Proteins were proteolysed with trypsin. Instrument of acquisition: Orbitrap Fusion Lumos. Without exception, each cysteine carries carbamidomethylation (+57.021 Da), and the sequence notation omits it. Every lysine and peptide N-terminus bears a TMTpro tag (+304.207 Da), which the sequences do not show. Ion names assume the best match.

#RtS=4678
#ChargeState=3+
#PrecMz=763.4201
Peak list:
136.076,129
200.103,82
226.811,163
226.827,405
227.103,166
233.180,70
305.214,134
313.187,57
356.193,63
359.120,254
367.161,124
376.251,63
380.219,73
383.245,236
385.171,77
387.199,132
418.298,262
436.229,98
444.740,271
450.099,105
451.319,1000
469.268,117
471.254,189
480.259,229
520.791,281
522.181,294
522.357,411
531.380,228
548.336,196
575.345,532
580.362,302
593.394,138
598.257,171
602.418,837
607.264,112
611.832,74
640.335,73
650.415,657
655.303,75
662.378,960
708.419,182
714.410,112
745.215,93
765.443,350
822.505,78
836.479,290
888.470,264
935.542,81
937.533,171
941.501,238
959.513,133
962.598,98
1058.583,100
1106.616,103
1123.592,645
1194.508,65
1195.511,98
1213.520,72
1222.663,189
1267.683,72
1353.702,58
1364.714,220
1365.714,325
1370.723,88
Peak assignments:
451.319 y1
580.362 y2
708.419 y4
765.443 y5
836.479 y6
935.542 y7
418.298 b1
531.380 b2
602.418 b3
822.505 b5
937.533 b6
1123.592 b8
1222.663 b9
1353.702 b10
359.120 int(GDAD)
136.076 Imm-Y
305.214 tag ion
Plausible peptides:
1. IIAYGDADVMVAGGAEK, high
PTMs: only the fixed ones
Elemental formula: C89[13C]14H168N20[15N]4O31S
Precursor error: +0.2 ppm
Backbone bonds with an ion: 13 of 16
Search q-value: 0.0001
Neutral mass: 2287.238 Da